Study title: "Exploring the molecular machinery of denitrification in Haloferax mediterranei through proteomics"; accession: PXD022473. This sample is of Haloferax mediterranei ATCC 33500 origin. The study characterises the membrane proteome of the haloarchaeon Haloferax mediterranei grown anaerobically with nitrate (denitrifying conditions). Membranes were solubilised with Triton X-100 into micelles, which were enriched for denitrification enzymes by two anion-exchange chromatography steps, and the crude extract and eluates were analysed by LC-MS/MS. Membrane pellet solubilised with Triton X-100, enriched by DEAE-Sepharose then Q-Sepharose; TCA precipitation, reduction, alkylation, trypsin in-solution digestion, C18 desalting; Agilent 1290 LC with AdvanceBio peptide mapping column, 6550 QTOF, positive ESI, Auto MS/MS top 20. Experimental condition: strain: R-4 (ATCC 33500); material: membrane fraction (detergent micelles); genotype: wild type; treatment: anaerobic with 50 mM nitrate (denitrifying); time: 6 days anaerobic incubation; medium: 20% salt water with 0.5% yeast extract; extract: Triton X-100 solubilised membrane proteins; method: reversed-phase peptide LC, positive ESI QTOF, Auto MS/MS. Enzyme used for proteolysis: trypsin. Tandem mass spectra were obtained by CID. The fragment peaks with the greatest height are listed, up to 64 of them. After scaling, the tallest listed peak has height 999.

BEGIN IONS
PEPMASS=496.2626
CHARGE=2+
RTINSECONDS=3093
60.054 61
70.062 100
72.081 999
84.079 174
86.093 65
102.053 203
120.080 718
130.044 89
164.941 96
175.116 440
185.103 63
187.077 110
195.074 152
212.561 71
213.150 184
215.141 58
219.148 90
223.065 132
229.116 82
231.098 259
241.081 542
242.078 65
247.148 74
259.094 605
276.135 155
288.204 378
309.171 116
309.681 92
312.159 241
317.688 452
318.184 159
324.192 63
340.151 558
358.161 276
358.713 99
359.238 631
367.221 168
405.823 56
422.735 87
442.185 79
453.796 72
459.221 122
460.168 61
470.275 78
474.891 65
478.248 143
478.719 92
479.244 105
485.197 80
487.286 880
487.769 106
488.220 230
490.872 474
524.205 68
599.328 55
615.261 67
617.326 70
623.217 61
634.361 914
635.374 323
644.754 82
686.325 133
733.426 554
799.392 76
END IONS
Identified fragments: y1 +R at 175.12; y2 +L at 288.20; y3 +A at 359.24; y5 +FQ at 634.36; y5 2+ at 317.69; y6 +V at 733.43; y6 2+ at 367.22; b2 +EE at 259.09; b3 +V at 358.16; y4-NH3 at 470.28; y5-NH3 2+ at 309.17; y6-NH3 2+ at 358.71; y7-H2O 2+ at 422.74; b2-H2O at 241.08; b3-H2O at 340.15; b6-H2O at 686.33; b7-H2O at 799.39; a1 at 102.05; a2 at 231.10; EV internal at 229.12; FQ internal at 276.14; imm(V) at 72.08; imm(F) at 120.08
Match: EEVFQALR
Probability correct: 0.95
Mods: none
Elemental formula: C44H70N12O14
Error: -2.8 ppm
Intensity explained: 61%
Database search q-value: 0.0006
Protein match: Extracellular solute-binding protein (rbsB-2, I3R826)
Organism: Haloferax mediterranei
Measured neutral mass: 990.511 Da
Order not fixed by the main ion series: F4-Q5